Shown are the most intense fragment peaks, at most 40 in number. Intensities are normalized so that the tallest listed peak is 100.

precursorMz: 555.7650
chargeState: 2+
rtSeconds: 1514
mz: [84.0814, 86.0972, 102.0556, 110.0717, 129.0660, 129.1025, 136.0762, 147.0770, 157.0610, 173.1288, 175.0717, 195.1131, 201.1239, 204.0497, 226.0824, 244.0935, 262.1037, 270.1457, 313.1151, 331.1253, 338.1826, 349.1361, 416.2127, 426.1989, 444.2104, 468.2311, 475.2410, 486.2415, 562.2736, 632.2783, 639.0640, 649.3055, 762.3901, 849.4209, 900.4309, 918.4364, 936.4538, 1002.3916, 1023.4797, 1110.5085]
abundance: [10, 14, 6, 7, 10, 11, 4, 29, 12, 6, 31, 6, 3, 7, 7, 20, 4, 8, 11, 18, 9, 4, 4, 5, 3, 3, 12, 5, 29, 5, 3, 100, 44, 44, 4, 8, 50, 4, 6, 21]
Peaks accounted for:
338.1826 y2
475.2410 y3
562.2736 y4
649.3055 y5
762.3901 y6
849.4209 y7
936.4538 y8
1023.4797 y9
175.0717 b2
262.1037 b3
349.1361 b4
632.2783 y5-NH3
416.2127 y7-H2O(2+)
918.4364 y8-H2O
157.0610 b2-H2O
244.0935 b3-H2O
331.1253 b4-H2O
444.2104 b5-H2O
147.0770 a2
173.1288 int SL-CO
201.1239 int SL
468.2311 int SSHR
86.0972 imm(L/I)
110.0717 imm(H)
136.0762 imm(Y)
What it could be:
1. SSSSLSSHRY [near certain, 99%]
Elemental formula: C45H71N15O18
Calculated monoisotopic mass: 1109.5102 Da
Matched intensity: 80%
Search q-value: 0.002
Species: Homo sapiens
Measured neutral mass: 1109.515 Da

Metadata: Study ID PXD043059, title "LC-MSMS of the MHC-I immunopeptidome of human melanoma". Derived from Homo sapiens. Recorded for this sample: extract: MHC class I immunoprecipitated peptides. These peptides were analyzed without prior protease digestion. Spectrometer: orbitrap.